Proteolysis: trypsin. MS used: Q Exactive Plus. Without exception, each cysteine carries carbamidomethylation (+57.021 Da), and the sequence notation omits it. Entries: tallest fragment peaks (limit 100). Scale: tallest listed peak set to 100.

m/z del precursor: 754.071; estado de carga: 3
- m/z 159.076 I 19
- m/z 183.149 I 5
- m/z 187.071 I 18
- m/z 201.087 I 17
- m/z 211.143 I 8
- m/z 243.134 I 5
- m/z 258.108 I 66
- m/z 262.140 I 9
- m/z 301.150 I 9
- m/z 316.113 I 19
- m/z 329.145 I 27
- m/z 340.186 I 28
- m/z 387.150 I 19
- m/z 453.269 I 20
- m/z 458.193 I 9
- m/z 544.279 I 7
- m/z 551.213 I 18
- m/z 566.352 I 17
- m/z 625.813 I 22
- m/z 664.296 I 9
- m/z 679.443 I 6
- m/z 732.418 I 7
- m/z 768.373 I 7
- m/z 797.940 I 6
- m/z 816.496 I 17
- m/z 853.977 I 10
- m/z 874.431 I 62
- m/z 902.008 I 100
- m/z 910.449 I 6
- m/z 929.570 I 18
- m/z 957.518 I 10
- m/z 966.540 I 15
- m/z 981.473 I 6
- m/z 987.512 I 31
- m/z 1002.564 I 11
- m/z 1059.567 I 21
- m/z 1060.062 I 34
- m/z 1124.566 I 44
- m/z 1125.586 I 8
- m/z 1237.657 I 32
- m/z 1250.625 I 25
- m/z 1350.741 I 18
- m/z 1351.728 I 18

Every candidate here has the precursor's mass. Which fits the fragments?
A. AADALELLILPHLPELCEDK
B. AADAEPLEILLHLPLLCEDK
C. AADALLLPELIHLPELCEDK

Best fit: B
Looking at matched b and y ions, we get 7 for A, 15 for B and 7 for C.

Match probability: 0.99
Annotated peaks: internal AD-CO 159.076, internal PL-CO 183.149, internal AD 187.071, internal AE 201.087, internal PL 211.143, internal LE 243.134, b3 258.108, y2 262.140, a4 301.150, internal DAE 316.113, b4 329.145, internal EPL 340.186, internal ADAE 387.150, internal PLEI 453.269, b5 458.193, y4 551.213, internal PLEIL 566.352, y5 664.296, internal PLEILL 679.443, y12 2+ 732.418, y7 874.431, y15 2+ 902.008, b9 910.449, y16-H2O 2+ 957.518, y8 987.512, y18 2+ 1059.567, y18 2+ 13C 1060.062, y9 1124.566, y10 1237.657, y11 1350.741